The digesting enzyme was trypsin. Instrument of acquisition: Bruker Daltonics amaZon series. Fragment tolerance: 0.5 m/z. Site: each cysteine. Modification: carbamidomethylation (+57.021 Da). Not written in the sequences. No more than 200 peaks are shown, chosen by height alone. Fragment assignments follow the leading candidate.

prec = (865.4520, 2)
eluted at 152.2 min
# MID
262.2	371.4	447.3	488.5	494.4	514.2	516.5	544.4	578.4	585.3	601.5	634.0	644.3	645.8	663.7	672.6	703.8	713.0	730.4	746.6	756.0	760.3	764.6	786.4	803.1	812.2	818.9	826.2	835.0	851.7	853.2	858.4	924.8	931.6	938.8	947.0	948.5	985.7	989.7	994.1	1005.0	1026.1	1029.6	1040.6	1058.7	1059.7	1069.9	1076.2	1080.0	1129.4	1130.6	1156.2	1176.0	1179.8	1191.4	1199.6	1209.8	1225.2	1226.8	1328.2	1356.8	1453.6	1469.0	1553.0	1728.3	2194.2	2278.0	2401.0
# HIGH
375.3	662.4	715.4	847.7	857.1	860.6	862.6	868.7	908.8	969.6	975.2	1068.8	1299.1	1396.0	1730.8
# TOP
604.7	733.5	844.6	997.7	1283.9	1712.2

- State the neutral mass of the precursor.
  Evaluating 2 × (m/z − 1.00728) gives 1728.889 Da.

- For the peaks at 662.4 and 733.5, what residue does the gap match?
  Peak-to-peak difference 71.1; matches alanine (A), residue mass 71.0.

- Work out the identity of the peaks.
  262.2 y2 +SR, 375.3 y3 +L, 488.5 y4 +I, 601.5 y5 +L, 672.6 y6 +A, 868.7 y8 +PV, 997.7 y9 +E, 1068.8 y10 +A, 1283.9 y12 +SQ, 764.6 y14^2+ +ML, 447.3 b4, 662.4 b6 +SQ, 733.5 b7 +A, 862.6 b8 +E, 1058.7 b10 +PV, 1469.0 b14, 851.7 y8-NH3, 1179.8 y11-NH3, 516.5 b5-H2O, 644.3 b6-H2O, 715.4 b7-H2O, 844.6 b8-H2O, 1040.6 b10-H2O, 931.6 a9, 1069.9 y10 iso1

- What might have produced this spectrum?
  MAMLSQAEPVALILSR
Est. probability: 99%

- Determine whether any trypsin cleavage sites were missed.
  None present.

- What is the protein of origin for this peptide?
  Transketolase (tkt, A0A975BEH1), residues 513 to 528.

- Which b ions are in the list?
  b4, b6, b7, b8, b10 and b14.